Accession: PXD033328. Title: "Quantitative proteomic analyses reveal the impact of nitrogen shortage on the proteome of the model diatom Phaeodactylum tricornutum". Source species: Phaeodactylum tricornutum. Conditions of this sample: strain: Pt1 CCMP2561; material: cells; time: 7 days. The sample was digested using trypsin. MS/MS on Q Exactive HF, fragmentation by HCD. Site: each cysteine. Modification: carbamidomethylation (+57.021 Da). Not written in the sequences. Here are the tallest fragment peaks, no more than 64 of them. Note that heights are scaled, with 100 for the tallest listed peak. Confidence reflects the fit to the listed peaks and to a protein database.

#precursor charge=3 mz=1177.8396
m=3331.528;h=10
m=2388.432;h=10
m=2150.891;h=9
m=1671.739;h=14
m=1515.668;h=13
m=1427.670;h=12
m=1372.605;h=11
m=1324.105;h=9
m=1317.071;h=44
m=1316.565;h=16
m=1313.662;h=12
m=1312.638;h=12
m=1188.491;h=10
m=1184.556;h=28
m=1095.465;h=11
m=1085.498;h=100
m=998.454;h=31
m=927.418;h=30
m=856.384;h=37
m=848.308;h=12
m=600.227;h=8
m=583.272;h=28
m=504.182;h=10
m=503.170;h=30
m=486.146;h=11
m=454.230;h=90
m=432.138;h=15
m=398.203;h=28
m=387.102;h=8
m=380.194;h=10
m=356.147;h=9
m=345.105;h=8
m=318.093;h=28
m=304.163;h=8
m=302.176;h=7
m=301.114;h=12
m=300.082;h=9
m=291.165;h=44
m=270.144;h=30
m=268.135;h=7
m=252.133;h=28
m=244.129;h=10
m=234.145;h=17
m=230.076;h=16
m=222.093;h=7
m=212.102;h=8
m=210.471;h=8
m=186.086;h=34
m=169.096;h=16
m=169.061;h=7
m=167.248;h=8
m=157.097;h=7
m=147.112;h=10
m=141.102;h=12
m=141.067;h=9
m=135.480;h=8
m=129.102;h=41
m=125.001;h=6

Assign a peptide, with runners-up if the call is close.
ANDDSPATQGSLADECDIDEDKVSAACLEYGSK
Confidence: confident, 99%
Runners-up: n/a

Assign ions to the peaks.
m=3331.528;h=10 [?]
m=2388.432;h=10 [?]
m=2150.891;h=9 [?]
m=1671.739;h=14 [y15]
m=1515.668;h=13 [?]
m=1427.670;h=12 [y13]
m=1372.605;h=11 [?]
m=1324.105;h=9 [?]
m=1317.071;h=44 [y24++ isotope]
m=1316.565;h=16 [y24++]
m=1313.662;h=12 [?]
m=1312.638;h=12 [y12]
m=1188.491;h=10 [?]
m=1184.556;h=28 [y11]
m=1095.465;h=11 [?]
m=1085.498;h=100 [y10]
m=998.454;h=31 [y9]
m=927.418;h=30 [y8]
m=856.384;h=37 [y7]
m=848.308;h=12 [?]
m=600.227;h=8 [b6]
m=583.272;h=28 [y5]
m=504.182;h=10 [?]
m=503.170;h=30 [b5]
m=486.146;h=11 [b5-NH3]
m=454.230;h=90 [y4]
m=432.138;h=15 [internal NDDS]
m=398.203;h=28 [internal PATQ]
m=387.102;h=8 [?]
m=380.194;h=10 [?]
m=356.147;h=9 [?]
m=345.105;h=8 [internal NDD]
m=318.093;h=28 [internal DDS]
m=304.163;h=8 [?]
m=302.176;h=7 [?]
m=301.114;h=12 [b3]
m=300.082;h=9 [internal DDS-H2O]
m=291.165;h=44 [y3]
m=270.144;h=30 [internal PAT]
m=268.135;h=7 [?]
m=252.133;h=28 [internal PAT-H2O]
m=244.129;h=10 [internal DK]
m=234.145;h=17 [y2]
m=230.076;h=16 [internal ND]
m=222.093;h=7 [?]
m=212.102;h=8 [?]
m=210.471;h=8 [?]
m=186.086;h=34 [b2]
m=169.096;h=16 [internal PA]
m=169.061;h=7 [b2-NH3]
m=167.248;h=8 [?]
m=157.097;h=7 [?]
m=147.112;h=10 [y1]
m=141.102;h=12 [internal PA-CO]
m=141.067;h=9 [?]
m=135.480;h=8 [?]
m=129.102;h=41 [y1-H2O]
m=125.001;h=6 [?]

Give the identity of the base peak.
Identity of m/z 1085.498: y10 - the last 10 residues (SAACLEYGSK), charge 1+.